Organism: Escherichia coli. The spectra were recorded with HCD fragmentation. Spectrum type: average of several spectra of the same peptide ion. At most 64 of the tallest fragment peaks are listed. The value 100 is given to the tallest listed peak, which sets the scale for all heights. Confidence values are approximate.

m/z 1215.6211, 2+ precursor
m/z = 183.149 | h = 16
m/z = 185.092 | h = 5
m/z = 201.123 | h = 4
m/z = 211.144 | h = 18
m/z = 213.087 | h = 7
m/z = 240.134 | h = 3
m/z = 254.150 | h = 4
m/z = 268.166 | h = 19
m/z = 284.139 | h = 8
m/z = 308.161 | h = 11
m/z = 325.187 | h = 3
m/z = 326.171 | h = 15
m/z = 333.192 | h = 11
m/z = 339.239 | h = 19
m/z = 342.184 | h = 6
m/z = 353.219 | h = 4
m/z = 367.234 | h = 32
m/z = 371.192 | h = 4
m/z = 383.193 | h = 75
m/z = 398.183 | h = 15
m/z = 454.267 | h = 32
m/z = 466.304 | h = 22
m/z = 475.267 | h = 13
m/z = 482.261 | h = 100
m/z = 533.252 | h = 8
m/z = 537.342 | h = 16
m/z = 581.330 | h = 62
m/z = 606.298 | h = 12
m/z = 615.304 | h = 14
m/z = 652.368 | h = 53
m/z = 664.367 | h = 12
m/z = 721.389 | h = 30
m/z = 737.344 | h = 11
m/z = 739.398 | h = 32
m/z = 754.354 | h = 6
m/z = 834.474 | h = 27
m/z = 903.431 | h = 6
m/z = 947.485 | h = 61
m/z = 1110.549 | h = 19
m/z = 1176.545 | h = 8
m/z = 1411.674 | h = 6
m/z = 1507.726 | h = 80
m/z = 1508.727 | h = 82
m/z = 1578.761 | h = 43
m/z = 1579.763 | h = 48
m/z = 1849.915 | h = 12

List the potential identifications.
{"DPLGVVASIAPWNYPLMMAAWK": 0.99}

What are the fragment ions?
183.149 [int. PL-CO] | 185.092 [a2] | 201.123 [int. SI] | 211.144 [int. PL] | 213.087 [b2] | 268.166 [int. PLG] | 284.139 [int. PW] | 308.161 [b3-H2O] | 326.171 [b3] | 333.192 [y2] | 342.184 [int. PLM] | 367.234 [int. PLGV] | 383.193 [b4] | 398.183 [int. PWN] | 454.267 [a5] | 466.304 [int. PLGVV] | 475.267 [y4] | 482.261 [b5] | 537.342 [int. PLGVVA] | 581.330 [b6] | 615.304 [int. PLMMAA] | 652.368 [b7] | 721.389 [b8-H2O] | 737.344 [y6] | 739.398 [b8] | 834.474 [b9-H2O] | 947.485 [y8] | 1110.549 [y9] | 1507.726 [y12] | 1508.727 [y12 isotope] | 1578.761 [y13] | 1579.763 [y13 isotope] | 1849.915 [y16]

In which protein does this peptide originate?
Gamma-aminobutyraldehyde dehydrogenase (patD, P77674), residues 137 to 158.

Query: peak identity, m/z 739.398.
The peak at m/z 739.398 is the ion b8, which here means the first 8 residues (DPLGVVAS), charge 1+.

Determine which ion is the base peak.
The peak at m/z 482.261 comes from b5, that is, the first 5 residues (DPLGV), charge 1+.

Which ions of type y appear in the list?
y2, y4, y6, y8, y9, y12, y13 and y16.